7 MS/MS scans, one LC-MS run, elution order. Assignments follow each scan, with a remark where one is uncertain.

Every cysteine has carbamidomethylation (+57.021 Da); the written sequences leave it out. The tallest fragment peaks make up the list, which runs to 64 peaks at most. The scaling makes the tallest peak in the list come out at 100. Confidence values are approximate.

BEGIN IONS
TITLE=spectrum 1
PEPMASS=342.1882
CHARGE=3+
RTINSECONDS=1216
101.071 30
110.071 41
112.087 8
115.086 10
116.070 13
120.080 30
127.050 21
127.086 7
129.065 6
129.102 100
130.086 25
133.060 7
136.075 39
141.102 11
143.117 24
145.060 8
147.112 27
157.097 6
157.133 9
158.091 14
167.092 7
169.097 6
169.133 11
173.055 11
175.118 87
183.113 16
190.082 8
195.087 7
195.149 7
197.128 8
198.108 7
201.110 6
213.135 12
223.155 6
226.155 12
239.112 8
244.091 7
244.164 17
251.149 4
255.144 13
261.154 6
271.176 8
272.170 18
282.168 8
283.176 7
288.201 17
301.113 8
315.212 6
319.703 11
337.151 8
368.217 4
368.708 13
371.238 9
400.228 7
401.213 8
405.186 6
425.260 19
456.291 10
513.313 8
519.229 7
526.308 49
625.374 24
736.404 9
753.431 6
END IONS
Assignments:
ion	m/z
y1	175.118
y2	288.201
y3	425.260
y3(2+)	213.135
y4	526.308
y5	625.374
y6	753.431
b2	157.097
y1-17	158.091
y2-17	271.176
y4-17(2+)	255.144
y6-17	736.404
y6-18(2+)	368.217
y6-17(2+)	368.708
a2	129.102
GD-28 internal	145.060
GD internal	173.055
HI-28 internal	223.155
TH internal	239.112
DQ internal	244.091
HI internal	251.149
GDQ internal	301.113
imm. Q	101.071
imm. H	110.071
imm. R-17	112.087
Candidate: VGDQVTHIR, 99%
Share of listed intensity explained: 53%; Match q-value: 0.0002; Source protein: Tyrosine-protein phosphatase non-receptor type 6 (PTPN6, P29350)

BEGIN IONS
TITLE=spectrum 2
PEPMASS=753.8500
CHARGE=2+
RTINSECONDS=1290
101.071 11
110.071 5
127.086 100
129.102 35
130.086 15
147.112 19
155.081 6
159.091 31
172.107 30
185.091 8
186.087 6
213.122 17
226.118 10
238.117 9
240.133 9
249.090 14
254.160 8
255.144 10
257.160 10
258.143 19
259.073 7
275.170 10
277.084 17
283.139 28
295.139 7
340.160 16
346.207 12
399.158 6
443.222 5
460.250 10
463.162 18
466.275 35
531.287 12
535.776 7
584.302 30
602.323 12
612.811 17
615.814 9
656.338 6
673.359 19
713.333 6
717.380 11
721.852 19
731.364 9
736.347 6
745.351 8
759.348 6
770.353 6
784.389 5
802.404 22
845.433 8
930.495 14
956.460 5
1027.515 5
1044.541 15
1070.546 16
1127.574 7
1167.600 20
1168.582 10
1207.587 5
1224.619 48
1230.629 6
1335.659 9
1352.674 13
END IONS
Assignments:
ion	m/z
y1	147.112
y2	275.170
y3	346.207
y4	460.250
y5	531.287
y6	602.323
y7	673.359
y8	802.404
y9	930.495
y10	1044.541
y11	1230.629
y11(2+)	615.814
b2	277.084
b3	463.162
y1-18	129.102
y1-17	130.086
y2-18	257.160
y2-17	258.143
y4-17	443.222
y7-17	656.338
y8-18	784.389
y10-17	1027.515
b2-18	259.073
a2	249.090
precursor-64(2+)	721.852
imm. Q	101.071
imm. W	159.091
Candidate: M(ox)EWNKEAAANAQK, 99%
Share of listed intensity explained: 40%; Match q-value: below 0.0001; Source protein: Cysteine-rich secretory protein 3 (CRISP3, P54108)

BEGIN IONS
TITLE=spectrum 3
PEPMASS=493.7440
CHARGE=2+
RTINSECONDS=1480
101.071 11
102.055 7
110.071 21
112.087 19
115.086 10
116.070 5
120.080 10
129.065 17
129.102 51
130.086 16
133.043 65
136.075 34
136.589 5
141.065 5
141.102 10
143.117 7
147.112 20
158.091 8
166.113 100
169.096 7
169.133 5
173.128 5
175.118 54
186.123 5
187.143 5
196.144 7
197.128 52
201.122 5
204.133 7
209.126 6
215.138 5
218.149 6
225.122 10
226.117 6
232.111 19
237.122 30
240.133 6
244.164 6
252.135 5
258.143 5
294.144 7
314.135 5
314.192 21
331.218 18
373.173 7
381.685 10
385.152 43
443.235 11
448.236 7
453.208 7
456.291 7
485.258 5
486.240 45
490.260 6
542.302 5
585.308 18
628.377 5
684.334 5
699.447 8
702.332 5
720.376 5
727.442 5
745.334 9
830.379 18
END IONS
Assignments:
ion	m/z
y1	175.118
y2	331.218
y4(2+)	252.135
y6(2+)	381.685
b2	225.122
b3	385.152
y1-17	158.091
y2-17	314.192
y4-18	485.258
y4-17	486.240
y5-17	585.308
y6-17	745.334
y6-17(2+)	373.173
a2	197.128
imm. Q	101.071
imm. R-17	112.087
imm. C(cam)	133.043
Candidate: (pyro)-QICVGDRR, 99%
Share of listed intensity explained: 42%; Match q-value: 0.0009; Source protein: Cathepsin G (CTSG, P08311)

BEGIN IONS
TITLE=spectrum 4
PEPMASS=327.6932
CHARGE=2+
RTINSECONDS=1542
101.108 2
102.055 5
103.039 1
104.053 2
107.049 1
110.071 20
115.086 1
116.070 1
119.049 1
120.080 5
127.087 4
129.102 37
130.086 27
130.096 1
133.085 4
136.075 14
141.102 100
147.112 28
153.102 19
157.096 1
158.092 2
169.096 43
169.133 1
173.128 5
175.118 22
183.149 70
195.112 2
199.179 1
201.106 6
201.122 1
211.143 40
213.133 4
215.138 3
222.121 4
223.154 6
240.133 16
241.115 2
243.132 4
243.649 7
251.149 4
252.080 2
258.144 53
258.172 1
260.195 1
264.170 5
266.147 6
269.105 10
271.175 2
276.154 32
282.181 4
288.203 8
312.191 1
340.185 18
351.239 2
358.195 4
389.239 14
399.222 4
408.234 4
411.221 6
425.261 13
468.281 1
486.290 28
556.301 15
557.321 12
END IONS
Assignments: nothing assigned
Candidate: no peptide assigned

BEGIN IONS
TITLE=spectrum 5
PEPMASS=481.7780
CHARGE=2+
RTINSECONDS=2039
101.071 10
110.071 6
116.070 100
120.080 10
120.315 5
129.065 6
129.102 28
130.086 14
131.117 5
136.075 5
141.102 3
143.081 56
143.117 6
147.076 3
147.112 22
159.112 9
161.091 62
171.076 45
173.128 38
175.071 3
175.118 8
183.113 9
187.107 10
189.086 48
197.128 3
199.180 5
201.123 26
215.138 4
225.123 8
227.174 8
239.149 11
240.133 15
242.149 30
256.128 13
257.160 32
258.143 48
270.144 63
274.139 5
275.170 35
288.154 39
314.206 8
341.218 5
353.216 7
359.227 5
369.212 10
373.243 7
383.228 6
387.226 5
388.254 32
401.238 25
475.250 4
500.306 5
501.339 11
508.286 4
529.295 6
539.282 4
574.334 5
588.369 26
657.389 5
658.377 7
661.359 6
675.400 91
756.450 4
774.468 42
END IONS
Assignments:
ion	m/z
y1	147.112
y2	275.170
y3	388.254
y4	501.339
y5	588.369
y6	675.400
y7	774.468
b2	189.086
b3	288.154
y1-18	129.102
y1-17	130.086
y2-18	257.160
y2-17	258.143
y6-18	657.389
y6-17	658.377
b2-18	171.076
b3-18	270.144
a2	161.091
SS-28 internal	147.076
VS-28 internal	159.112
TV-28 internal	173.128
SS internal	175.071
TV-18 internal	183.113
VS internal	187.107
LL-28 internal	199.180
TV internal	201.123
LL internal	227.174
LQ internal	242.149
VSS-18 internal	256.128
VSS internal	274.139
SLL internal	314.206
SSLL internal	401.238
imm. Q	101.071
Candidate: STVSSLLQK, 99%
Share of listed intensity explained: 72%; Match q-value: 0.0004; Source protein: BPI fold-containing family A member 2 (BPIFA2, Q96DR5)

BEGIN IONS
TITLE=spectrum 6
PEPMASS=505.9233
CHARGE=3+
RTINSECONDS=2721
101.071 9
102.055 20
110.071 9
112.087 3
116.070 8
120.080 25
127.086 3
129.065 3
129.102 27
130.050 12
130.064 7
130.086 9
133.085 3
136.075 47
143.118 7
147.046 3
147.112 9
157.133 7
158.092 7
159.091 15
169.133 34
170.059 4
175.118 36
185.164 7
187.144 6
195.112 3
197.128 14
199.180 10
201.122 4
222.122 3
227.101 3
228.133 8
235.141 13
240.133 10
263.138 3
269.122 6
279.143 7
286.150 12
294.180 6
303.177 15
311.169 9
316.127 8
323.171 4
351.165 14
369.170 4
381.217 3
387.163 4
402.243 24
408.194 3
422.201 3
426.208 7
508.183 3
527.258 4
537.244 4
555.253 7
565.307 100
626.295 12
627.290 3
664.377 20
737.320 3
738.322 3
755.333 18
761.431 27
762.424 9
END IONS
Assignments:
ion	m/z
y1	175.118
y2	303.177
y3	402.243
y4	565.307
y5	664.377
y6	761.431
y6(2+)	381.217
b2	240.133
b3	426.208
b4	555.253
b5	626.295
b6	755.333
y1-17	158.092
y2-17	286.150
b2-18	222.122
b4-18	537.244
b4-18(2+)	269.122
b6-18	737.320
a4	527.258
PV-28 internal	169.133
PV internal	197.128
EP internal	227.101
VQ internal	228.133
VY-28 internal	235.141
VY internal	263.138
WE internal	316.127
WEA internal	387.163
imm. Q	101.071
imm. E	102.055
imm. R-17	112.087
imm. Y	136.075
imm. W	159.091
Candidate: (pyro)-QKWEAEPVYVQR, 99%
Share of listed intensity explained: 68%; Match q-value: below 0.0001; Source protein: Zinc-alpha-2-glycoprotein (AZGP1, P25311)

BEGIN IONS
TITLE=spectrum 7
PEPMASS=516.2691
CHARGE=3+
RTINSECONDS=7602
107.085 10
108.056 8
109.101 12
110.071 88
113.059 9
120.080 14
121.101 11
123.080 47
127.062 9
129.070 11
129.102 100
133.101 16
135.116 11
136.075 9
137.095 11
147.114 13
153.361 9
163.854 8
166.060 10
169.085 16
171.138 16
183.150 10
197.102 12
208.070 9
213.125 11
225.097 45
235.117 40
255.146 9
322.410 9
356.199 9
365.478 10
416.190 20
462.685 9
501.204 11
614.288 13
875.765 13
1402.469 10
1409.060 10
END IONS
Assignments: nothing assigned
Candidate: unidentified

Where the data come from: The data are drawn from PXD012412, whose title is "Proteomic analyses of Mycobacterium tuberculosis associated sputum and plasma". Species in the dataset: Mycobacterium tuberculosis and Homo sapiens. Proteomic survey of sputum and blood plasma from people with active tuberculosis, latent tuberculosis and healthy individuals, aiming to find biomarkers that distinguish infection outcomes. The sample: extract: FASP tryptic digest. The protein sample was treated with trypsin for digestion. For these measurements the instrument was Q Exactive and fragmentation was done by HCD.